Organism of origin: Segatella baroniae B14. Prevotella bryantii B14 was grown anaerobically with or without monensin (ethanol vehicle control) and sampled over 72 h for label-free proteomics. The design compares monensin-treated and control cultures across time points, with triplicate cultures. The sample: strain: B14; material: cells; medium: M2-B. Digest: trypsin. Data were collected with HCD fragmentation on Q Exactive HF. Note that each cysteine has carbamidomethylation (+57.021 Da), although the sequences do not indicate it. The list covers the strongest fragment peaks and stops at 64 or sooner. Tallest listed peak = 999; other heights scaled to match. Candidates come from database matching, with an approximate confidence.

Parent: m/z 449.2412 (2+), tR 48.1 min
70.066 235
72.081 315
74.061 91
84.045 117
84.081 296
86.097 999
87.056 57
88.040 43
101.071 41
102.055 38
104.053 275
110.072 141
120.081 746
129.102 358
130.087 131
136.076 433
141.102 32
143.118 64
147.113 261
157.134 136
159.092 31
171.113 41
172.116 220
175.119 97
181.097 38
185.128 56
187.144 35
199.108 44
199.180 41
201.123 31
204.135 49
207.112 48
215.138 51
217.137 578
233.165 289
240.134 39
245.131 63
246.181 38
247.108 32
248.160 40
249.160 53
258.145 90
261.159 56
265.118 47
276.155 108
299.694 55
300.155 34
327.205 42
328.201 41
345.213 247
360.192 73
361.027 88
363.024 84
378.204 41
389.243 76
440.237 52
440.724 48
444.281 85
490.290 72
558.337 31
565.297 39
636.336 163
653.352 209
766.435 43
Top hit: MIYTIEK
Reliability: secure
Modifications: none
Calculated mass: 896.4677 Da
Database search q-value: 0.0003
Protein match: Alanine racemase (PBR_1663, D8DVQ5)
Taxon: Segatella baroniae
Neutral mass: 896.468 Da
Identified fragments: Imm-T = 74.061, Imm-E-H2O = 84.045, Imm-K-NH3 = 84.081, Imm-L/I = 86.097, Imm-E = 102.055, Imm-M = 104.053, y1-H2O = 129.102, y1-NH3 = 130.087, Imm-Y = 136.076, y1 = 147.113, internal TI-CO = 187.144, internal TI = 215.138, a2 = 217.137, b2 = 245.131, internal YT-H2O = 247.108, y2-H2O = 258.145, internal YT = 265.118, y2 = 276.155, internal IYT-H2O = 360.192, internal IYT = 378.204, y3 = 389.243, parent-H2O²⁺ = 440.237, parent-NH3²⁺ = 440.724, y4 = 490.290, y5 = 653.352, y6 = 766.435